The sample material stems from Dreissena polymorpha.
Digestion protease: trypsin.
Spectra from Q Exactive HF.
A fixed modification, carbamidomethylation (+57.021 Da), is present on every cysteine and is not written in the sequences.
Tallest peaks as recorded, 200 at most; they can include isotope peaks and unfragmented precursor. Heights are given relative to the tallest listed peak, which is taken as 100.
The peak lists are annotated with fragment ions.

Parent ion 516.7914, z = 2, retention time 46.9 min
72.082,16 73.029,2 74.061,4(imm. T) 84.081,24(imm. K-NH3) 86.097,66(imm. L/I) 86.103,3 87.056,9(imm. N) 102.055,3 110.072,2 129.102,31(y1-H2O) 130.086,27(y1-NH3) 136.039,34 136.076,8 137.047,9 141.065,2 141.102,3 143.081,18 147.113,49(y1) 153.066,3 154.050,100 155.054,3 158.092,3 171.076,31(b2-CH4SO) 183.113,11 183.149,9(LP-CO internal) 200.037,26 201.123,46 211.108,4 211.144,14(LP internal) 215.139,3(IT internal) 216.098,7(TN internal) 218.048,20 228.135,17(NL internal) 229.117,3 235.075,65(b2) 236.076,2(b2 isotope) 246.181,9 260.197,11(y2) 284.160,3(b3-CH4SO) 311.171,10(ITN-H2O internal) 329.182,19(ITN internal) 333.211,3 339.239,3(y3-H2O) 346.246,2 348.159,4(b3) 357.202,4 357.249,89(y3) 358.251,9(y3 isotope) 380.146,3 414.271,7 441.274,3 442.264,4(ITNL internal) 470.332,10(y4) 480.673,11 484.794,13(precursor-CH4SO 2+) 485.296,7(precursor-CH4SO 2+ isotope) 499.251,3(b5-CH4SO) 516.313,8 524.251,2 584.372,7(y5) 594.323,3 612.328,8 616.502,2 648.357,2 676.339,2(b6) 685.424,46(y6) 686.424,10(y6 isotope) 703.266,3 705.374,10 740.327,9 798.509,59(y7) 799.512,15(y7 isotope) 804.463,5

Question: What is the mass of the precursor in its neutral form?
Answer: It is 1031.568 Da, since (m/z − 1.00728) × 2 gives that value.

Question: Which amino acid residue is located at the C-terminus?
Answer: K, lysine.

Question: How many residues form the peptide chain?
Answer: Residue count: 9.

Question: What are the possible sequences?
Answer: SM(ox)ITNLPLK [near certain]

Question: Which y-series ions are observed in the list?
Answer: y1, y2, y3, y4, y5, y6 and y7.